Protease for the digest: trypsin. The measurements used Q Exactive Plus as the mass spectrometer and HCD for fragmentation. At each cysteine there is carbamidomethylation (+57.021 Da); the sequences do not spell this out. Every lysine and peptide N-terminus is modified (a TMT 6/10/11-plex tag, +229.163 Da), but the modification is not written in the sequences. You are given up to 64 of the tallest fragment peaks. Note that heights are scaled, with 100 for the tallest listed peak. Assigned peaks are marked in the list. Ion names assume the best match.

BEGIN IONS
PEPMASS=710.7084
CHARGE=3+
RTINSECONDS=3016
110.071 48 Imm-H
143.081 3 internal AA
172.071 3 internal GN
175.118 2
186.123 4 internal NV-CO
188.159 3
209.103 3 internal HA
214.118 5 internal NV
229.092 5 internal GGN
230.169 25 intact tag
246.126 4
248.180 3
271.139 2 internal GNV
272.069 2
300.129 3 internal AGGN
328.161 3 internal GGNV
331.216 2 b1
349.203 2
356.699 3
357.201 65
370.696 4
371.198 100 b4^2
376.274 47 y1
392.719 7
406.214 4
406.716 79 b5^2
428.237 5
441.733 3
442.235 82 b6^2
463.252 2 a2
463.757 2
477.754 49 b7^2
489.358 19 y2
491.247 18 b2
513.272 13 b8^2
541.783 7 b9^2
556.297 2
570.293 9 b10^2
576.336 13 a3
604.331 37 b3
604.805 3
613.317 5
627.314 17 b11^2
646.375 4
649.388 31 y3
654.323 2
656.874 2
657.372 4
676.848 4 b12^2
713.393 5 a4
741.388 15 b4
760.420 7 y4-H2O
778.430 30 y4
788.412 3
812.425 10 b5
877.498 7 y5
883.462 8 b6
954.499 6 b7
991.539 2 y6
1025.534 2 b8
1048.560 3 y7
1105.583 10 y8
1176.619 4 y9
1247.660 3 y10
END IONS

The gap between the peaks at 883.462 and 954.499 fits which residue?
The gap comes to 71.037. The residue that fits is alanine (A), residue mass 71.037.

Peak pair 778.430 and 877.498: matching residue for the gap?
The spacing of 99.068 matches valine (V), whose residue mass is 99.068.

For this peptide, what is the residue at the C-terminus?
Lysine, written K.

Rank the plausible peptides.
TCLHAAAAGGNVECIK
Reliability: 0.99

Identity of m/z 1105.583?
What appears at m/z 1105.583 is y8, namely the last 8 residues (GGNVECIK), charge 1+.

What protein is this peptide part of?
Serine/threonine-protein phosphatase 6 regulatory ankyrin repeat subunit B (Ankrd44, B2RXR6), residues 407 to 422.

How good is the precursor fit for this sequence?
The calculated m/z is 710.7115, so the error is -4.4 ppm.

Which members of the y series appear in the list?
y1, y2, y3, y4, y5, y6, y7, y8, y9 and y10.